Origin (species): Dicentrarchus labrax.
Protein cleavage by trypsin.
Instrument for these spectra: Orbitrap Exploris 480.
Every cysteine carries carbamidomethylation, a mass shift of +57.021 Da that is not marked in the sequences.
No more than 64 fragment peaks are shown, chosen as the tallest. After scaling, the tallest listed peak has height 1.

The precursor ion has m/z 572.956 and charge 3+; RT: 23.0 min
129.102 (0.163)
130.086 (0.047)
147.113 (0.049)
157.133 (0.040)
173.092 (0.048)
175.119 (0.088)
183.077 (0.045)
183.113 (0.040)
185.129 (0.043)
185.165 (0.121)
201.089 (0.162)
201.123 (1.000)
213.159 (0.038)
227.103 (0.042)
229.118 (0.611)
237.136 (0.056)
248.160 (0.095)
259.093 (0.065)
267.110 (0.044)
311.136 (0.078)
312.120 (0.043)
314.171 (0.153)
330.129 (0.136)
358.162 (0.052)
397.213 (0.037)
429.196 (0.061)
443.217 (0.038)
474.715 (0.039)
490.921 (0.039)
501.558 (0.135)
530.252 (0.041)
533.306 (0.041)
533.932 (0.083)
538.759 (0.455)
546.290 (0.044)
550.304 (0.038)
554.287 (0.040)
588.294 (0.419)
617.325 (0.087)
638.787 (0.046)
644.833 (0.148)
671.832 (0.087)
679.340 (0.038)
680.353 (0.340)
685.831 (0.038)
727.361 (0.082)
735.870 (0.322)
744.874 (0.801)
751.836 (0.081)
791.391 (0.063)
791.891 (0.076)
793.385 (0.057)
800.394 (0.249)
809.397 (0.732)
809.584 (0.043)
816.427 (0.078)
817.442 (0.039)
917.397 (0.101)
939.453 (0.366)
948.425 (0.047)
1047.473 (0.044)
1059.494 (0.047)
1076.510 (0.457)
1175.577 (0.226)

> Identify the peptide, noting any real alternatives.
VEEAIVHENYRETK
Confidence: 99%

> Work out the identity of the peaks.
| m/z | ion |
|---|---|
| 129.102 | y1-H2O+ |
| 130.086 | y1-NH3+ |
| 147.113 | y1+ |
| 157.133 | internal-AI-CO |
| 173.092 | internal-EA-CO |
| 183.077 | internal-EA-H2O |
| 185.129 | internal-AI |
| 185.165 | internal-IV-CO |
| 201.089 | internal-EA |
| 201.123 | a2+ |
| 213.159 | internal-IV |
| 229.118 | b2+ |
| 237.136 | internal-VH |
| 248.160 | y2+ |
| 259.093 | internal-EE |
| 267.110 | internal-HE |
| 312.120 | internal-EEA-H2O |
| 314.171 | internal-EAI |
| 330.129 | internal-EEA |
| 358.162 | b3+ |
| 429.196 | b4+ |
| 533.306 | y4+ |
| 538.759 | y8++ |
| 588.294 | y9++ |
| 644.833 | y10++ |
| 679.340 | y5-NH3+ |
| 680.353 | y11++ |
| 735.870 | y12-H2O++ |
| 744.874 | y12++ |
| 793.385 | y6-NH3+ |
| 800.394 | y13-H2O++ |
| 809.397 | y13++ |
| 939.453 | y7+ |
| 1059.494 | y8-NH3+ |
| 1076.510 | y8+ |
| 1175.577 | y9+ |

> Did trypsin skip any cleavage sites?
The peptide has 1, after R11.

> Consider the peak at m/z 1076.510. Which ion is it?
The peak at m/z 1076.510 is y8+: the last 8 residues (HENYRETK), charge 1+.

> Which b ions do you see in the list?
b2, b3 and b4.